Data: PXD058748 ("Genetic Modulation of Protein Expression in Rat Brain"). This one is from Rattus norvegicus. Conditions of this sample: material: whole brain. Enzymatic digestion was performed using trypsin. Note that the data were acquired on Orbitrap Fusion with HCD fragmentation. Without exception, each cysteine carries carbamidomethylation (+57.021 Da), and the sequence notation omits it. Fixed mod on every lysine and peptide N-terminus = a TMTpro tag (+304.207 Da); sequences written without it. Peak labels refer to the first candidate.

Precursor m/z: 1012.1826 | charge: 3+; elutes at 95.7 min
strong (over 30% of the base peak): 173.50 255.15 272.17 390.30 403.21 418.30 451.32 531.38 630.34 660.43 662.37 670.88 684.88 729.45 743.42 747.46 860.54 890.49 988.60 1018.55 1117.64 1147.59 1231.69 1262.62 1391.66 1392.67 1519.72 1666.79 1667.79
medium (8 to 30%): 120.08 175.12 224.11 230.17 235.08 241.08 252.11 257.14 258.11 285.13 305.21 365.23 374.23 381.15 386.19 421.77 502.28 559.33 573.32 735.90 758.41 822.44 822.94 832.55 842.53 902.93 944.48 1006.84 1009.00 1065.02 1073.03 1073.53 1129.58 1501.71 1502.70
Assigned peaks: y1 +R 175.12, y2 +P 272.17, y3 +M 403.21, y4 +V 502.28, y5 +A 573.32, y6 +G 630.34, y7 +L 743.42, y8 +F 890.49, y9 +Q 1018.55, y10 +E 1147.59, y11 +D 1262.62, y12 +E 1391.66, y13 +Q 1519.72, y14 +F 1666.79, b1 +L 418.30, b2 +L 531.38, b3 +E 660.43, b4 +S 747.46, b5 +L 860.54, b6 +Q 988.60, b7 +E 1117.64, b8 +N 1231.69, b9++ +H 684.88, b10++ +F 758.41, b11++ +Q 822.44, b13++ +ED 944.48, b14++ +E 1009.00, b15++ +Q 1073.03, y2-NH3 255.15, y3-NH3 386.19, y10-H2O 1129.58, y13-H2O 1501.71, y13-NH3 1502.70, b4-H2O 729.45, b5-H2O 842.53, a1 390.30, a5 832.55, int(NH-CO) 224.11, int(NH) 252.11, int(HF-CO) 257.14, int(QE) 258.11, int(HF) 285.13, int(ENH) 381.15, immonium F 120.08, intact tag 305.21, b11++ isotope 822.94, b15++ isotope 1073.53, y12 isotope 1392.67, y14 isotope 1667.79
Match: LLESLQENHFQEDEQFLGAVMPR
Confidence in the match: very high
Elemental formula: C128[13C]7H209N33[15N]2O42S
Calculated monoisotopic mass: 3033.5191 Da
Precursor error: +2.3 ppm
Bond coverage: 22 of 22
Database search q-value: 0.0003
Source protein: Selenide, water dikinase 1 (Sephs1, A6JLZ9)
Position in protein: 41-63
Protein's organism: Rattus norvegicus
Observed mass: 3033.526 Da